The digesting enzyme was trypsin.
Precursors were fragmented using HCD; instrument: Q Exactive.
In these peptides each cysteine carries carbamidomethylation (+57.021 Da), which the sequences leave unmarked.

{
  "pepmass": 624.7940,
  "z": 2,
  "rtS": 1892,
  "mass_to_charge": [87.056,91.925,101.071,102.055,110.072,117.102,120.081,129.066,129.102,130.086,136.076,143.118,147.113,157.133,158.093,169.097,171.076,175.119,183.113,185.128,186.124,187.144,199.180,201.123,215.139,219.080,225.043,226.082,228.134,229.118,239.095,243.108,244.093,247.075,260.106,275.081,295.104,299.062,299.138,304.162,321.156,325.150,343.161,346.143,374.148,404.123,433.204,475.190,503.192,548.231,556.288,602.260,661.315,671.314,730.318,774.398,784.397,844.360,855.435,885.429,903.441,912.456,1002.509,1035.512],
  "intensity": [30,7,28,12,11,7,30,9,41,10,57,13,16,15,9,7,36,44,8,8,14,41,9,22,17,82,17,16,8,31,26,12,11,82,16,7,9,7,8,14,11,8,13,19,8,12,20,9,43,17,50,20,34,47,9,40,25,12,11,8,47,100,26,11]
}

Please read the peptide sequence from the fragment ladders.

The precursor has m/z 624.7940 and charge 2+, which gives a neutral mass of 1247.573 Da.

Stepping through the y ions from the C-terminus, beginning from water plus a proton (19.018):
y1 175.119: +156.101 = R
y2 304.162: +129.043 = E
y3 433.204: +129.042 = E
y4 548.231: +115.027 = D
y5 661.315: +113.084 = L/I
y6 774.398: +113.083 = L/I
y7 903.441: +129.043 = E
y8 1002.509: +99.068 = V
Subtract the last y ion from the whole peptide (MH+): 246.07 = maybe D + M; order not shown

b fragments, read from the N-terminus, starting with one proton (1.007):
b2 247.075: +246.068 = maybe D + M; order not shown
b3 346.143: +99.068 = V
b4 475.190: +129.047 = E

These singly charged ions give only part of the sequence: [246.068]VELLDEER. Read L as L or I.

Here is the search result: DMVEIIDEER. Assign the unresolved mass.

DM weighs 246.067, for the gap of 246.068.
Peptide mass: 1247.570 Da (calculated).

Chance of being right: 99%
Fragment matches: 175.119 [y1 +R] | 304.162 [y2 +E] | 433.204 [y3 +E] | 548.231 [y4 +D] | 661.315 [y5 +I] | 774.398 [y6 +I] | 903.441 [y7 +E] | 1002.509 [y8 +V] | 247.075 [b2 +DM] | 346.143 [b3 +V] | 475.190 [b4 +E] | 158.093 [y1-NH3] | 885.429 [y7-H2O] | 219.080 [a2] | 102.055 [E immonium]